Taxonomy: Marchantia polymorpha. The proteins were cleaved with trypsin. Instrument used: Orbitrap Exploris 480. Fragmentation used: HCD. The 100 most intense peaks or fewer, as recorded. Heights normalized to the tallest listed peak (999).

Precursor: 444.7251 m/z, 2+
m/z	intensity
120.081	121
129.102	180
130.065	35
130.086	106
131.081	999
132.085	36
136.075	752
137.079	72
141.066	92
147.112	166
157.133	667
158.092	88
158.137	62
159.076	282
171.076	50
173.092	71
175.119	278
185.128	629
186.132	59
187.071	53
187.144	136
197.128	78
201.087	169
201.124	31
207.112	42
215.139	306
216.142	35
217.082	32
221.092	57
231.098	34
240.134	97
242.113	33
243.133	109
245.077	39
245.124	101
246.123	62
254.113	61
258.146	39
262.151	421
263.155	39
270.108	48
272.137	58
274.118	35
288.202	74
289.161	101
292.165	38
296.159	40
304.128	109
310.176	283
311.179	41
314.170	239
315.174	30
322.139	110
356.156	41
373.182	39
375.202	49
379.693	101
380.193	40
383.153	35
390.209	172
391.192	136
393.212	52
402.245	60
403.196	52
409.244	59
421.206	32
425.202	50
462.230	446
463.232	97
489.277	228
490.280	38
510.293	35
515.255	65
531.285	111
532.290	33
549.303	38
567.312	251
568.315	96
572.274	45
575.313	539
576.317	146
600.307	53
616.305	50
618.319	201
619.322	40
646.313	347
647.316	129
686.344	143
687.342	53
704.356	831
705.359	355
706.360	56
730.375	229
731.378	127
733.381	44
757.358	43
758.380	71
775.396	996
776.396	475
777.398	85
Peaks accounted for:
y1: 147.11
y2: 310.18
y3: 409.24
y4: 510.29
y5: 567.31
y6: 730.38
b2: 159.08
b3: 322.14
y1-H2O: 129.10
y1-NH3: 130.09
y2-H2O: 292.17
y5-H2O: 549.30
b2-H2O: 141.07
b3-H2O: 304.13
a2: 131.08
internal GTV-H2O: 240.13
internal GTV: 258.15
internal YGTV: 421.21
Y immonium: 136.08
a2 iso1: 132.09
Y immonium iso1: 137.08
y2 iso1: 311.18
y5 iso1: 568.32
y6 iso1: 731.38
Assignment: SAYGTVYK
Confidence: near certain
Close rivals: -
PTMs: none; Elemental formula: C41H61N9O13; Error: -3.6 ppm; Intensity explained: 28%; Order not shown by the fragments: S1-A2
Probable co-eluting peptide: IAELAESR, 2+, precursor 444.74. Ions: y1 175.12, b2 185.13, y2 262.15, b3 314.17, y3 391.19, y4 462.23, y5 575.31, y6 704.36, y7 775.40